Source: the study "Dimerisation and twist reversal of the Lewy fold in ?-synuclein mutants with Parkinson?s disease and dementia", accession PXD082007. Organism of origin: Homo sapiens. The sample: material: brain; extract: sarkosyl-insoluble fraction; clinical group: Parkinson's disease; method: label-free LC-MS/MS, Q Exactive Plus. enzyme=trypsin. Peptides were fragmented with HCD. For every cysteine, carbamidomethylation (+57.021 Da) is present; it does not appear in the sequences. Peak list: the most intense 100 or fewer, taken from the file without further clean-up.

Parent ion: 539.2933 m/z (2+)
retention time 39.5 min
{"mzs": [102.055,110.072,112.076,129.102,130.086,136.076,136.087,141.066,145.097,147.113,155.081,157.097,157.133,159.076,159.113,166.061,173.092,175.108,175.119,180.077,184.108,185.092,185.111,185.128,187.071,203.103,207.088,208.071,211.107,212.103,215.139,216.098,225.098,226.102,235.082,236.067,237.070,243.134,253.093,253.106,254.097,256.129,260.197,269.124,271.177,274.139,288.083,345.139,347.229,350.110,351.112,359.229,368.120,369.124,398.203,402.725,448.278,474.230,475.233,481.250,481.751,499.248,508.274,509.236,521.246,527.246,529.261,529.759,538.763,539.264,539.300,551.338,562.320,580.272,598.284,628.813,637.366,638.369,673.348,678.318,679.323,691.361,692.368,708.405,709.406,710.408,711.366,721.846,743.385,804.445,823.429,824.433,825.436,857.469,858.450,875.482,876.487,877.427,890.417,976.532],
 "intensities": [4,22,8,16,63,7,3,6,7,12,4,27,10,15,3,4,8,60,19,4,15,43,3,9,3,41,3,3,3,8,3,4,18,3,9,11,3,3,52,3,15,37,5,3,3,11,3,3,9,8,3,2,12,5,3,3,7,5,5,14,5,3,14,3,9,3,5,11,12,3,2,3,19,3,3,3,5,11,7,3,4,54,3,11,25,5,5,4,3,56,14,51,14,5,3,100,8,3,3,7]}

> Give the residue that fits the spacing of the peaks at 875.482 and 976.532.
The two peaks differ by 101.050; this matches threonine (T), residue mass 101.048.

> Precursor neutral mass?
1076.572 Da; that is (m/z − 1.00728) times 2.

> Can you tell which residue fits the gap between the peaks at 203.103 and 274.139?
The residue matching the gap of 71.036 is alanine (A), residue mass 71.037.

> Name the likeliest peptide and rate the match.
TTALENTSIK
Match confidence: very strong

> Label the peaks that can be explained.
102.055 immonium E, 129.102 y1-H2O, 130.086 y1-NH3, 145.097 TA-CO internal, 147.113 y1, 155.081 TA-H2O internal, 157.133 AL-CO internal, 173.092 TA internal, 175.108 a2, 185.092 b2-H2O, 185.128 AL internal, 203.103 b2, 215.139 LE-CO internal, 216.098 NT internal, 243.134 LE internal, 256.129 b3-H2O, 260.197 y2, 274.139 b3, 345.139 ENT internal, 347.229 y3, 402.725 y7++, 448.278 y4, 562.320 y5, 673.348 y6-H2O, 691.361 y6, 692.368 y6 isotope, 804.445 y7, 857.469 y8-H2O, 858.450 y8-NH3, 875.482 y8, 876.487 y8 isotope, 976.532 y9
Probably mixed in: DHDASVYLR [z=2] - 175.119 y1, 253.093 b2, 368.120 b3, 637.366 y5, 708.405 y6, 823.429 y7